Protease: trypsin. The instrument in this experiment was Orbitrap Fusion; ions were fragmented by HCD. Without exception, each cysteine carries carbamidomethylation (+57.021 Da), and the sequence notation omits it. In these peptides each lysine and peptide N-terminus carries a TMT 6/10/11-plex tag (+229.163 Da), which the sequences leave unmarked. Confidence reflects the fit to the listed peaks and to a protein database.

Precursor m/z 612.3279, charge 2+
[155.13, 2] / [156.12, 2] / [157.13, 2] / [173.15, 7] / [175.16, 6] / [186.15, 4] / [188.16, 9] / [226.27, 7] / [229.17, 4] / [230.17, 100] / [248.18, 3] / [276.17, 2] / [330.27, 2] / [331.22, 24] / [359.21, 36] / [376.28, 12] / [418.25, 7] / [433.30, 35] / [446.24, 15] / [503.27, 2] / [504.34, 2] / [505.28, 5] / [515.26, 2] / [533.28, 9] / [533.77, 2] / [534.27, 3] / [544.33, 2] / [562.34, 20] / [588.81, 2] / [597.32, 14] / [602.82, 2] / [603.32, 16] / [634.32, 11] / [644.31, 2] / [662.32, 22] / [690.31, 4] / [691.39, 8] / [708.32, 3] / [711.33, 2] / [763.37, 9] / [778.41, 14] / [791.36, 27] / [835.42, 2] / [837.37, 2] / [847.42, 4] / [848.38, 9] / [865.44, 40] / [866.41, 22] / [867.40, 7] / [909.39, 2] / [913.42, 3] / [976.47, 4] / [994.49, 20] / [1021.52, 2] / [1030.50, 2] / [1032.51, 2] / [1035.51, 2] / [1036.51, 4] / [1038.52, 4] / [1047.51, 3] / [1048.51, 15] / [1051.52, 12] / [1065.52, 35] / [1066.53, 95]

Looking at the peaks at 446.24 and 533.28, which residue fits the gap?
The residue mass of serine (S) is 87.03, which matches the gap of 87.04.

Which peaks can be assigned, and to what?
376.28  y1 +K
433.30  y2 +G
562.34  y3 +E
778.41  y5 +SE
865.44  y6 +S
359.21  b1 +E
446.24  b2 +S
533.28  b3 +S
662.32  b4 +E
791.36  b5 +E
848.38  b6 +G
544.33  y3-H2O
515.26  b3-H2O
644.31  b4-H2O
331.22  a1
418.25  a2
505.28  a3
634.32  a4
763.37  a5
603.32  precursor-H2O²⁺
230.17  intact tag

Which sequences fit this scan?
ESSEEGK
Reliability: almost certain, 99%

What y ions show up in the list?
y1, y2, y3, y5 and y6.

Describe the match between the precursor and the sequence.
A theoretical m/z of 612.3296 puts the error at -2.8 ppm.